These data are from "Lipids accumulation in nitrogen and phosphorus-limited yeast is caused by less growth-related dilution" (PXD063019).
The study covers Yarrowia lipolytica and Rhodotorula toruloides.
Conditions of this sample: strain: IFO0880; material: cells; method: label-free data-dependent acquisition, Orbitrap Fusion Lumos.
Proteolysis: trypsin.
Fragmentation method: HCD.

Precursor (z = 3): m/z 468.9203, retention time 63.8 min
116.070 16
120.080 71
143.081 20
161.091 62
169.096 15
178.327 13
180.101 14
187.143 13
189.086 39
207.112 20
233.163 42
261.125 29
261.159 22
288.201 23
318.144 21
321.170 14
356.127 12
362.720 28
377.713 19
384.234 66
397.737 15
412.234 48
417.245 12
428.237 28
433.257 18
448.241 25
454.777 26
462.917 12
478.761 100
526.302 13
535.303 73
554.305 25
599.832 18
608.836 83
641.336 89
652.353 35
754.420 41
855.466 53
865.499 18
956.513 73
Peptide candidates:
- TSFLTTISHEIR [0.99]
Theoretical neutral mass: 1403.7409 Da; Share of listed intensity explained: 71%; Bonds covered: 10 of 11; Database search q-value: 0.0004; Precursor neutral mass: 1403.739 Da
Fragment matches: y8^2+ = 478.76, y5 = 641.34, y10^2+ = 608.84, y8 = 956.51, y9^2+ = 535.30, imm. F = 120.08, a2 = 161.09, y7 = 855.47, int FL-CO = 233.16, y6 = 754.42, b2 = 189.09, y11^2+ = 652.35, y7^2+ = 428.24, y4 = 554.31, y2 = 288.20, int FL = 261.16, b3-H2O = 318.14, y6^2+ = 377.71, y10-H2O^2+ = 599.83, y5^2+ = 321.17, y9-H2O^2+ = 526.30, y3 = 417.25, p-H2O^3+ = 462.92